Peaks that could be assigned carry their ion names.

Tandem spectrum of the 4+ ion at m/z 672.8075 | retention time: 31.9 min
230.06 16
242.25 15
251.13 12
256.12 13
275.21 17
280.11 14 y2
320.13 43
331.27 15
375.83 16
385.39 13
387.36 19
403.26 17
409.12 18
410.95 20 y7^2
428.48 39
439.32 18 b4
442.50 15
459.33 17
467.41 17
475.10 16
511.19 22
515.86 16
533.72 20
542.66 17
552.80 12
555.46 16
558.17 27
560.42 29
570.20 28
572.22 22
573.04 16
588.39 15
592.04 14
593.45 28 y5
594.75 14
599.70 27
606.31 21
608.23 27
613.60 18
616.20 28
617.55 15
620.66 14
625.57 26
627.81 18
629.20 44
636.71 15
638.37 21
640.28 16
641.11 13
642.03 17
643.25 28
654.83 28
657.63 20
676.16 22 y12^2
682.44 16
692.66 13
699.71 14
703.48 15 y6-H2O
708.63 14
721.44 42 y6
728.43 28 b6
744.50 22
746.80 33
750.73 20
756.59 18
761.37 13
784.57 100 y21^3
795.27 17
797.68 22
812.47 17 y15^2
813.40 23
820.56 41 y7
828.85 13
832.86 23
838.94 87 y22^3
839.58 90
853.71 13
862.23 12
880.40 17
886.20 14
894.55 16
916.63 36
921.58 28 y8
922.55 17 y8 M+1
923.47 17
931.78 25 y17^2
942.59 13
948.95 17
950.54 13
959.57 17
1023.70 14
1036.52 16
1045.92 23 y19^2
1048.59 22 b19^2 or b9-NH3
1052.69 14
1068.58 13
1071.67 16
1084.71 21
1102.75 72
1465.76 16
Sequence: SSYTC[Carbamidomethyl]EVTHEGSTVTKTVKPSEC[Propionamide]S
Estimated confidence: likely, 70%
Neutral mass: 2687.201 Da

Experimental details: The sample was sourced from Ovis aries. Recorded for this sample: strain: Ile-de-France; material: granulosa cells from preovulatory follicles; fraction: gel band 4. The protein sample was treated with trypsin for digestion. Instrument: LTQ Orbitrap Velos. Expect fragment mass errors of up to 0.5 m/z.